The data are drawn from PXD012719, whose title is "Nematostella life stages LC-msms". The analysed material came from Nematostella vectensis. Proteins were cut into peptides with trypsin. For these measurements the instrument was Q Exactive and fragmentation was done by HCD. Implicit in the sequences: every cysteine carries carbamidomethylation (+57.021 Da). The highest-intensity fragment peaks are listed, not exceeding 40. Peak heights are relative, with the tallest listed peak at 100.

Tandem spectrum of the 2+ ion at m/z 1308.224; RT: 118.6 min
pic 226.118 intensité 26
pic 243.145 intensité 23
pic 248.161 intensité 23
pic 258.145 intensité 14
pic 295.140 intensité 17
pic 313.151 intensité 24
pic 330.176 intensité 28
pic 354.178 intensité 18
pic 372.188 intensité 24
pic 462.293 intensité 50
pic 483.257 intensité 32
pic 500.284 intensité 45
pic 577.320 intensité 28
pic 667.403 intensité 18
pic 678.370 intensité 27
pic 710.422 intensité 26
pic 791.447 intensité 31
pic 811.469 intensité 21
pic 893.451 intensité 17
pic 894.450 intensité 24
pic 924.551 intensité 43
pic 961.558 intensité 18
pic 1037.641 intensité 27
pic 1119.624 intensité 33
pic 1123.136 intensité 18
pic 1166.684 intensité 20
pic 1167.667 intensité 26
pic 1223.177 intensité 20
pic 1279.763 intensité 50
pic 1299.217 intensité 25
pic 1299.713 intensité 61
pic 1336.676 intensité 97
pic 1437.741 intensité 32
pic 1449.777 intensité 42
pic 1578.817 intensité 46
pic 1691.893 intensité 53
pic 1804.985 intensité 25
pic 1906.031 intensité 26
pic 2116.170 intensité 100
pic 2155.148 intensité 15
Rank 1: VASNKPLTILEIGCGTGLLTDTLTK (prob. 99%)
Modified residues: only the fixed ones
Chemical formula: C114H199N29O38S
Explained intensity: 85%
Cleavages seen: 17 of 24
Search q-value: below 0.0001
Species: Nematostella vectensis
Measured neutral mass: 2614.433 Da
Order taken from the database: V1-A2, P6-L7, G13-C14, G15-T16, G17-L18, T22-L23, T24-K25
Assignments: y2 at 248.161; y4 at 462.293; y5 at 577.320; y6 at 678.370; y7 at 791.447; y9 at 961.558; y11 at 1119.624; y13 at 1336.676; y14 at 1449.777; y15 at 1578.817; y16 at 1691.893; y17 at 1804.985; y18 at 1906.031; y20 at 2116.170; y23²⁺ at 1223.177; b3 at 258.145; b4 at 372.188; b5 at 500.284; b7 at 710.422; b8 at 811.469; b9 at 924.551; b10 at 1037.641; b11 at 1166.684; b12 at 1279.763; b4-H2O at 354.178; b5-NH3 at 483.257; precursor-H2O²⁺ at 1299.217; precursor-NH3²⁺ at 1299.713; NK internal at 243.145; SNK internal at 330.176; PLTILE internal at 667.403